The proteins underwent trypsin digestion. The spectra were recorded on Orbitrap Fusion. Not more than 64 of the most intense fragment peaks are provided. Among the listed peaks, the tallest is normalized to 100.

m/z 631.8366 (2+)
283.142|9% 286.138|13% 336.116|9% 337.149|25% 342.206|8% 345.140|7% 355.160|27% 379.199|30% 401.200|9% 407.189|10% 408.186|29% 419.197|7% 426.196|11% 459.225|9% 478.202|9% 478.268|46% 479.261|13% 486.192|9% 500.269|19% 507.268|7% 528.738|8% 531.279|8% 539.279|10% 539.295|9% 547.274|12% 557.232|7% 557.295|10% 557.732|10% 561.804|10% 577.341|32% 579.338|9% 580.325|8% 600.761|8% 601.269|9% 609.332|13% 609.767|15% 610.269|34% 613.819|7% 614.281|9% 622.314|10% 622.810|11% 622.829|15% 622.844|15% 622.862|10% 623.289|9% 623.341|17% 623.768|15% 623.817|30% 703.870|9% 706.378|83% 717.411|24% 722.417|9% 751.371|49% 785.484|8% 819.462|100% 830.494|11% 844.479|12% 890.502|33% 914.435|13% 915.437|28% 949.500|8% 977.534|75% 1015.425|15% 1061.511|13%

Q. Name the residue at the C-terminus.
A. Lysine, written K.

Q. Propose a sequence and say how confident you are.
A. EGVSALEVVMTK (prob. 0.99)

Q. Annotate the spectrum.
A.
379.199: y3 +MTK
478.268: y4 +V
577.341: y5 +V
706.378: y6 +E
819.462: y7 +L
890.502: y8 +A
977.534: y9 +S
286.138: b3 +EGV
557.295: b6 +SAL
355.160: b4-H2O
426.196: b5-H2O
539.279: b6-H2O
622.829: parent-H2O^2
401.200: internal SALE
459.225: internal EVVM

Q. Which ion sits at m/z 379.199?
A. You are looking at y3 at m/z 379.199, which corresponds to the last 3 residues (MTK), charge 1+.

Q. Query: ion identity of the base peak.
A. m/z 819.462 = y7; the last 7 residues (LEVVMTK), charge 1+.

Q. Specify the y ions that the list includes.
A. y3, y4, y5, y6, y7, y8 and y9.

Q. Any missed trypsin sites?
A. Missed sites: 0.